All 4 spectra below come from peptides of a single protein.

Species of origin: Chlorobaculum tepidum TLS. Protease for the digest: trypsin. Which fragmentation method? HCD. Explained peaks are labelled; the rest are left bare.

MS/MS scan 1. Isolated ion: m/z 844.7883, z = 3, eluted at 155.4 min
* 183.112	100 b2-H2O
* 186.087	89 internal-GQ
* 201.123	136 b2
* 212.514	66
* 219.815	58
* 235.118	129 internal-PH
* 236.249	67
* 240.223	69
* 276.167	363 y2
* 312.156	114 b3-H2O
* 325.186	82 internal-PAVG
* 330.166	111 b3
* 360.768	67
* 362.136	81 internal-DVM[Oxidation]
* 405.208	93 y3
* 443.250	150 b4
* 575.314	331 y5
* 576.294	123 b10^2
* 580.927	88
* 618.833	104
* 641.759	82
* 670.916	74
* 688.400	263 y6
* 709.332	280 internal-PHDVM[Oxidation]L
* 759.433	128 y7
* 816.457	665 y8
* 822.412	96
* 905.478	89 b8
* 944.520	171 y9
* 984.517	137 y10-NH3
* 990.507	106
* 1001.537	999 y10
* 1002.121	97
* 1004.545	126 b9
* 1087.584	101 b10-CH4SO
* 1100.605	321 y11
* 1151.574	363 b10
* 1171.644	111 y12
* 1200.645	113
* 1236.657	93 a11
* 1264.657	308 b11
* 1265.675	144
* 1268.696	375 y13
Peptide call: ISEILPHDVM[Oxidation]LPAVGQGALGIETR
Match confidence: firm
Other contenders: none

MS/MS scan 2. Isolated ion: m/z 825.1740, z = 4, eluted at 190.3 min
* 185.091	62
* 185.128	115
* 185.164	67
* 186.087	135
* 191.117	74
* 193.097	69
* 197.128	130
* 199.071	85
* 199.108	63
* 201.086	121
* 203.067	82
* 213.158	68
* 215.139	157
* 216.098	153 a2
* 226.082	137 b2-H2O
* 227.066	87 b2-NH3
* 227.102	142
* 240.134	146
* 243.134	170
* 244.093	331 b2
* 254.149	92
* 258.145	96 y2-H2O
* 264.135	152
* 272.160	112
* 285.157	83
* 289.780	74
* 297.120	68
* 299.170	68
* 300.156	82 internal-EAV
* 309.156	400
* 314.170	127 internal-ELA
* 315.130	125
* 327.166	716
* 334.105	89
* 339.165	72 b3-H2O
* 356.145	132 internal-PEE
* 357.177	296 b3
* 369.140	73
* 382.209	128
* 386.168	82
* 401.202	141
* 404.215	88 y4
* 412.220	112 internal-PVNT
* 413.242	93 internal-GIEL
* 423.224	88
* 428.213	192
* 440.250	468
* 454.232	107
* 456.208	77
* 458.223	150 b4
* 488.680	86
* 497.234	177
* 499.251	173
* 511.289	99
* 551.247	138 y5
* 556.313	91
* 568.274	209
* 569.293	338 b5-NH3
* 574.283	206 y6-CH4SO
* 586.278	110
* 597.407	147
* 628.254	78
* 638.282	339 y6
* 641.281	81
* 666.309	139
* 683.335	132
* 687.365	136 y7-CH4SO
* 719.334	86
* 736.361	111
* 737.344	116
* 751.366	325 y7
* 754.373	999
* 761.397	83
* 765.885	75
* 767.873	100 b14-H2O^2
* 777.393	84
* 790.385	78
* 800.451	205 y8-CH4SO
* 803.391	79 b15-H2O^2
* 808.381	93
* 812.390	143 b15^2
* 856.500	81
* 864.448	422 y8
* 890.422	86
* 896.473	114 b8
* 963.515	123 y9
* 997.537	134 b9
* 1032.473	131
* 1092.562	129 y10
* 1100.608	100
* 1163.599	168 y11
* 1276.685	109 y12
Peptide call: NELTKPVNTPEEAEAVGIELAEVLLSM[Oxidation]GAEK
Match confidence: firm
Other contenders: none

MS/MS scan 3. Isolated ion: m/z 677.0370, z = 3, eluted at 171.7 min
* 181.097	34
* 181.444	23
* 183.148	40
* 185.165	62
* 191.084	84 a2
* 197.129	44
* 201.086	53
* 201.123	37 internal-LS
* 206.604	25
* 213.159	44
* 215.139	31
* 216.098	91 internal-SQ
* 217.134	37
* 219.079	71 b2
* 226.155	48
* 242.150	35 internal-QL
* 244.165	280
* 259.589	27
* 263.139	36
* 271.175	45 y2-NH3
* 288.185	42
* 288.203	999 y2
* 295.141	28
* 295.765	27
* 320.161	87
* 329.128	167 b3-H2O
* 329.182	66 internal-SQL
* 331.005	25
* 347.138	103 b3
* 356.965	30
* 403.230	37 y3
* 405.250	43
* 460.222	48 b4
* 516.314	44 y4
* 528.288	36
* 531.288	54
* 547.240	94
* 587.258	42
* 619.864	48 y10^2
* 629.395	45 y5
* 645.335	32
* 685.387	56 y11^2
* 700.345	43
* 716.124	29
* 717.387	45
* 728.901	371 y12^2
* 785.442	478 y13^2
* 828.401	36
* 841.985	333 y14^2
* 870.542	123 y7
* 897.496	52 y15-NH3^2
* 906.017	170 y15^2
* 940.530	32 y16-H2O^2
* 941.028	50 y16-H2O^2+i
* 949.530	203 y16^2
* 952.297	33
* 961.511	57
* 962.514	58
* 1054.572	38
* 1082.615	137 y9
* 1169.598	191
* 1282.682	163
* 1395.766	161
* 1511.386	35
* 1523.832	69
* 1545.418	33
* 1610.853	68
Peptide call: MSQLLSMRPDLQILDIR
Match confidence: firm
Other contenders: none

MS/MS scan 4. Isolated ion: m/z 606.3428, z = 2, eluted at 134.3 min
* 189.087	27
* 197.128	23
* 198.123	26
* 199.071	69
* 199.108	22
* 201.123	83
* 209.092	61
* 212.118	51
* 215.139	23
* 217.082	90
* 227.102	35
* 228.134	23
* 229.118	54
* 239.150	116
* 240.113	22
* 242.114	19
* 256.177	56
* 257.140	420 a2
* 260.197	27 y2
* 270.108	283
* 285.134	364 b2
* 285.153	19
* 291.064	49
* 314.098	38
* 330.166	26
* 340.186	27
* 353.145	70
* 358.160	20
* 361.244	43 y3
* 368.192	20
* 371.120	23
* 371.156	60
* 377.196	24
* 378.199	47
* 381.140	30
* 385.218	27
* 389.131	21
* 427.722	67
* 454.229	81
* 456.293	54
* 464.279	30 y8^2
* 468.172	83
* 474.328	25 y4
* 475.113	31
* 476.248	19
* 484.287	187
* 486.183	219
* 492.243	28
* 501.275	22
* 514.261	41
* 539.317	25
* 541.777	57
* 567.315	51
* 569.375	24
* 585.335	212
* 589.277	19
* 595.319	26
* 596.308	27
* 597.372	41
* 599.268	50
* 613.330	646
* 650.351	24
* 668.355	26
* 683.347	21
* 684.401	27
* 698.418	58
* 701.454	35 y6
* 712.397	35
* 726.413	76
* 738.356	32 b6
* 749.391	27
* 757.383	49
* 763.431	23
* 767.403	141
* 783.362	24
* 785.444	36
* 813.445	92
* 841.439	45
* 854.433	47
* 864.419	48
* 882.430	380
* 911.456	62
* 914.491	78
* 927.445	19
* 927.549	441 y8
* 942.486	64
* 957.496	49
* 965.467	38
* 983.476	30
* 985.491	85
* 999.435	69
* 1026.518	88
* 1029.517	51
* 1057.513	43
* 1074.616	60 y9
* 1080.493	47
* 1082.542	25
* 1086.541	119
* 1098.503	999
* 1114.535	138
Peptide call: HFPELNITLK
Match confidence: firm
Other contenders: none

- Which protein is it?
  Porphobilinogen deaminase (hemC, Q8KCJ4).

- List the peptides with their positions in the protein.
  HFPELNITLK (29-38), MSQLLSMRPDLQILDIR (132-148), ISEILPHDVMLPAVGQGALGIETR (182-205), NELTKPVNTPEEAEAVGIELAEVLLSMGAEK (273-303).

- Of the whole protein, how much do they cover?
  Of the 312 residues in the protein, the peptides cover 82, or 26%.